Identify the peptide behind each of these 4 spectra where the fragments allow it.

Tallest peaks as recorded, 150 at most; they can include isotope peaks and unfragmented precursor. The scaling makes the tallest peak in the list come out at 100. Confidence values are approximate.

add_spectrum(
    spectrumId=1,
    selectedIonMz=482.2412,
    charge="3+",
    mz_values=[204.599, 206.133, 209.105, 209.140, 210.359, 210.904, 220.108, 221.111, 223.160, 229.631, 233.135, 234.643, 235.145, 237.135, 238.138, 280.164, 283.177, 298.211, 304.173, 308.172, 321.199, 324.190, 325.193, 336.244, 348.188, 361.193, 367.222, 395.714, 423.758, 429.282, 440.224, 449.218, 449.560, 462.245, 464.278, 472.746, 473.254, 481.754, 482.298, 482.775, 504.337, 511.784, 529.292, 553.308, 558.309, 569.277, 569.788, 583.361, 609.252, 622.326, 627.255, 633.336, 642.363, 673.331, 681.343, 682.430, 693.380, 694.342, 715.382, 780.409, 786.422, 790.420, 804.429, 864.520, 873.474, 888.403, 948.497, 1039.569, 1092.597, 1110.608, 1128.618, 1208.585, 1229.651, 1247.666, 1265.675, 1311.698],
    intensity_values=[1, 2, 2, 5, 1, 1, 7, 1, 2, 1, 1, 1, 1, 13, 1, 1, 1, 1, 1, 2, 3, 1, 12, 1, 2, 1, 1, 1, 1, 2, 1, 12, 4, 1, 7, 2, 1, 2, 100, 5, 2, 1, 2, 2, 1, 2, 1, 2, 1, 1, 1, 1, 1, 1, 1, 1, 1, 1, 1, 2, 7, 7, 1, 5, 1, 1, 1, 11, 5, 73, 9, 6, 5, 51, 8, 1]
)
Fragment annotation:
- 325.193: y_3
- 440.224: y_4
- 553.308: y_5
- 569.277: y_10^2
- 1208.585: y_11
- 673.331: y_12^2
- 449.218: y_12^3
- 237.135: b_2
- 308.172: b_3
- 622.326: y_6-H3PO4
- 790.420: y_8-H3PO4
- 395.714: y_8-H3PO4^2
- 1039.569: y_10-H3PO4
- 1110.608: y_11-H3PO4
- 1247.666: y_12-H3PO4
- 511.784: b_10-H3PO4^2
- 209.140: a_2
- 209.105: HA internal
- 321.199: ASR(+6.02) internal
- 238.138: b_2+i
Proposed peptide: VHASR(+6.02)PAS(+79.97)LDSGR(+6.02)
Estimated confidence: 98%
Runners-up: none
Backbone bonds with an ion: 6 of 12

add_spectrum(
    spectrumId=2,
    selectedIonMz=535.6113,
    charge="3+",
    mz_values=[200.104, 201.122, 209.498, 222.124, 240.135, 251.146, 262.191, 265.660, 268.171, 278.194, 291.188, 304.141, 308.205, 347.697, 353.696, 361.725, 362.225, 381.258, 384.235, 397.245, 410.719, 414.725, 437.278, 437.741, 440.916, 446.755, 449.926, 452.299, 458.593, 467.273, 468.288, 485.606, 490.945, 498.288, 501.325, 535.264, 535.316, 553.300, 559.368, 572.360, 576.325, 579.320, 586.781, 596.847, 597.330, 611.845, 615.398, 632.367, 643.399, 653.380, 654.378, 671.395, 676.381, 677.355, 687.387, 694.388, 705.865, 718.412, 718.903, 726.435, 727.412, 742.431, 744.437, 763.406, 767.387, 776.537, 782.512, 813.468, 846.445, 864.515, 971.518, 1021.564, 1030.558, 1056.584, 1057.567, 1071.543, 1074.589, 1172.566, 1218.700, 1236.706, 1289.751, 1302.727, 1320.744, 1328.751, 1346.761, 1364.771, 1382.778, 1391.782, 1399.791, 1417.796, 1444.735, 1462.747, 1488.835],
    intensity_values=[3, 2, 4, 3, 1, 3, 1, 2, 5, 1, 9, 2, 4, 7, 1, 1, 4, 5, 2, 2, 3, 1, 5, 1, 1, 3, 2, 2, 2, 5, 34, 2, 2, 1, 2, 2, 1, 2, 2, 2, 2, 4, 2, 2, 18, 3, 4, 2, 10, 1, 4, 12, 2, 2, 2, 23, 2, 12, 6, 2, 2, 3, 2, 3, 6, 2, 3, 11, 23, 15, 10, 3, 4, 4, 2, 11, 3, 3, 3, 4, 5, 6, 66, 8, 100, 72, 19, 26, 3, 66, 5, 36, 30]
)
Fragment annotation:
- 268.171: y_2
- 381.258: y_3
- 468.288: y_4
- 597.330: y_5
- 694.388: y_6
- 347.697: y_6^2
- 1172.566: y_10
- 586.781: y_10^2
- 1462.747: y_13
- 767.387: y_14^2
- 200.104: b_3
- 265.660: b_6^2
- 643.399: b_7
- 744.437: b_8
- 251.146: y_2-NH3
- 579.320: y_5-H2O
- 676.381: y_6-H2O
- 677.355: y_6-NH3
- 763.406: y_7-H3PO4
- 1074.589: y_10-H3PO4
- 1236.706: y_11-H3PO4
- 654.378: y_12-H3PO4^2
- 1364.771: y_13-H3PO4
- 1444.735: y_13-H2O
- 718.412: y_14-H3PO4^2
- 726.435: b_8-H2O
- 727.412: b_8-NH3
- 813.468: b_9-H3PO4
- 291.188: GAR(+6.02) internal
- 362.225: AGAR(+6.02) internal
Proposed peptide: AAGAR(+6.02)PLTS(+79.97)PESLSR(+6.02)
Estimated confidence: 90%
Runners-up: AAGAR(+6.02)PLT(+79.97)SPESLSR(+6.02) 10%
Backbone bonds with an ion: 12 of 14

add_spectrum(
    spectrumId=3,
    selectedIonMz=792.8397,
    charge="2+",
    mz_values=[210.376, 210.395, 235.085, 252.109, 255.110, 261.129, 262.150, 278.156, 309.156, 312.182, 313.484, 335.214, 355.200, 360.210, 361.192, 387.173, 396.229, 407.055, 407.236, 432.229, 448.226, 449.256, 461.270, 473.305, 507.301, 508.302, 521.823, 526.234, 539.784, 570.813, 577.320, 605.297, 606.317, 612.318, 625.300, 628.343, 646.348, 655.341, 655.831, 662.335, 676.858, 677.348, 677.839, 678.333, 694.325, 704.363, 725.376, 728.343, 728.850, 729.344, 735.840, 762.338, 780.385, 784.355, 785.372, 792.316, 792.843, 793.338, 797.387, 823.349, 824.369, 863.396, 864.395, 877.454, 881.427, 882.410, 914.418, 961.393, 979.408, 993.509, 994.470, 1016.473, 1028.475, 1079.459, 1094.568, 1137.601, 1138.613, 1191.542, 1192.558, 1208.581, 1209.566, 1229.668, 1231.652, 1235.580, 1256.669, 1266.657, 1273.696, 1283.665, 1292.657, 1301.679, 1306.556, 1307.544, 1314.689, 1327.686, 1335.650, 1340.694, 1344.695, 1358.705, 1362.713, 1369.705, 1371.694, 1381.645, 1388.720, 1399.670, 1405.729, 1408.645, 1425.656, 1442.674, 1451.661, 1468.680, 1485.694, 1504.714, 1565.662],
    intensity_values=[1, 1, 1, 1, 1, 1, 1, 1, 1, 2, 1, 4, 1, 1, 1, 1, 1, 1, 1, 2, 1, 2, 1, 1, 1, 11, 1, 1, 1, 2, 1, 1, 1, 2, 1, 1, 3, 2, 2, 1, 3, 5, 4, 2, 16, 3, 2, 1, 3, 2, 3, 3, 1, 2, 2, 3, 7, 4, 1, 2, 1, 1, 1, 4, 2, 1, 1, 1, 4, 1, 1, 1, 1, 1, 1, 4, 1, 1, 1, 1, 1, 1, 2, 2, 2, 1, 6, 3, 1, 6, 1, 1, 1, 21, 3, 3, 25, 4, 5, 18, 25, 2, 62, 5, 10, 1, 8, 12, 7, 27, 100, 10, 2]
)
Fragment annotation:
- 312.182: y_2
- 508.302: y_4
- 762.338: y_6
- 1307.544: y_10
- 278.156: b_2
- 823.349: b_6
- 577.320: y_5-H3PO4
- 1209.566: y_10-H3PO4
- 1371.694: y_11-H3PO4
- 1451.661: y_11-H2O
- 261.129: b_2-NH3
- 361.192: b_3-H2O
- 448.226: b_4-H3PO4
- 725.376: b_6-H3PO4
- 979.408: b_8-H3PO4
- 1306.556: b_11-H3PO4
- 792.843: precursor^2
- 793.338: precursor^2+i
Proposed peptide: DR(+6.02)TS(+79.97)R(+6.02)DSS(+79.97)PVMR(+6.02)
Estimated confidence: 40%
Runners-up: DR(+6.02)T(+79.97)SR(+6.02)DSS(+79.97)PVMR(+6.02) 30%; DR(+6.02)TS(+79.97)R(+6.02)DS(+79.97)SPVMR(+6.02) 5%; DR(+6.02)T(+79.97)SR(+6.02)DS(+79.97)SPVMR(+6.02) 5%; other 20%

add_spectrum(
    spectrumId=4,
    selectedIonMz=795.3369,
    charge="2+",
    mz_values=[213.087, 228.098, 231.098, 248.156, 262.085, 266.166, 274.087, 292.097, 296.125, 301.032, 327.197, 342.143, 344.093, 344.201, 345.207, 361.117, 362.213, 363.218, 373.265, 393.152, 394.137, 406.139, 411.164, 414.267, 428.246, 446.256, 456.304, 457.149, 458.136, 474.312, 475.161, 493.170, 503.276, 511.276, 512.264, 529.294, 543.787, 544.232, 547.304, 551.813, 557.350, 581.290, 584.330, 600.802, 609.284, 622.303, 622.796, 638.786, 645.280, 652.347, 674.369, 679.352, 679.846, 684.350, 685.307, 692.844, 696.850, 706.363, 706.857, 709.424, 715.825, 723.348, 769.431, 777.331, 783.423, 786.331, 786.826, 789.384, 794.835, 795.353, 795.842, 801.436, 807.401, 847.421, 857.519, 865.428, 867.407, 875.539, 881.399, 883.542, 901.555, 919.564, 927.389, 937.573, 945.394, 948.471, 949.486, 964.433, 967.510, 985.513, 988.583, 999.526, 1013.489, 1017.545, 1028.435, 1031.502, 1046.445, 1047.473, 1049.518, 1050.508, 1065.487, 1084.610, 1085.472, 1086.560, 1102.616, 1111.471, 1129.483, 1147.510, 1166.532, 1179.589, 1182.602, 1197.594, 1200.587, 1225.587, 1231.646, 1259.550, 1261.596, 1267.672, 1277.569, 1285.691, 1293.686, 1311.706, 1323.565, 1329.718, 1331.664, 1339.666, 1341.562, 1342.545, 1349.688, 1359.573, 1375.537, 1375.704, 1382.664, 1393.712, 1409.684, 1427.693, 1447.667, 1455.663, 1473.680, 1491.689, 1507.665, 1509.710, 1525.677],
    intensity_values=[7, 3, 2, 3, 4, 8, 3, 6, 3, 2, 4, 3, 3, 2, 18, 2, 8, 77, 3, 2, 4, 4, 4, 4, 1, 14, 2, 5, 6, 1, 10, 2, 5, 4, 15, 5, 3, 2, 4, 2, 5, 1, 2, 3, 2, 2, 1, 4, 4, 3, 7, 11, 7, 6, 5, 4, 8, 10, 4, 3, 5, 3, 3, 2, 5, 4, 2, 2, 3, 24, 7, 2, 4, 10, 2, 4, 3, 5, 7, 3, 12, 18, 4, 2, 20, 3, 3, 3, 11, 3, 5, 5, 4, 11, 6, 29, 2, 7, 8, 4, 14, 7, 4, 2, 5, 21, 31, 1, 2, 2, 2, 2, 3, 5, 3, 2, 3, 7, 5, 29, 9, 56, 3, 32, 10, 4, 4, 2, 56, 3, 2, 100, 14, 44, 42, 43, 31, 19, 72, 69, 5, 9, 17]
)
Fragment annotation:
- 266.166: y_2
- 363.218: y_3
- 544.232: y_4
- 645.280: y_5
- 807.401: y_6
- 1017.545: y_8
- 292.097: b_3
- 406.139: b_4
- 945.394: b_8
- 1046.445: b_9
- 248.156: y_2-H2O
- 345.207: y_3-H2O
- 446.256: y_4-H3PO4
- 547.304: y_5-H3PO4
- 709.424: y_6-H3PO4
- 789.384: y_6-H2O
- 919.564: y_8-H3PO4
- 999.526: y_8-H2O
- 1086.560: y_9-H3PO4
- 1166.532: y_9-H2O
- 543.787: y_9-H3PO4^2
- 600.802: y_10-H3PO4^2
- 228.098: b_3-CH4SO
- 274.087: b_3-H2O
- 342.143: b_4-CH4SO
- 475.161: b_5-H3PO4
- 847.421: b_8-H3PO4
- 881.399: b_8-CH4SO
- 927.389: b_8-H2O
- 948.471: b_9-H3PO4
- 1028.435: b_9-H2O
- 1129.483: b_10-H3PO4
- 1341.562: b_12-H3PO4
- 1375.537: b_12-CH4SO
- 786.331: precursor-H2O^2
- 373.265: PLR(+6.02) internal
- 474.312: PLR(+6.02)T internal
- 786.826: precursor-H2O^2+i
Proposed peptide: SGM(+15.99)NS(+79.97)PLR(+6.02)TT(+79.97)PDK(+4.03)
Estimated confidence: 98%
Runners-up: none
Backbone bonds with an ion: 8 of 12

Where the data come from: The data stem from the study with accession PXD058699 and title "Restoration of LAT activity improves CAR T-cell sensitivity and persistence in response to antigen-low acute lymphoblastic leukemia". The sample was prepared from Homo sapiens. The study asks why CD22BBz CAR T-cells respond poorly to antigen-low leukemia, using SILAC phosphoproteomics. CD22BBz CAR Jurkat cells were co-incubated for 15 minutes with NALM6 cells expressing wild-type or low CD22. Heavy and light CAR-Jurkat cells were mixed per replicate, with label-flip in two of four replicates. Proteins were digested with trypsin. The instrument was Q Exactive HF-X. Processing: isotope clusters collapsed and converted to charge 1; other peaks left as measured.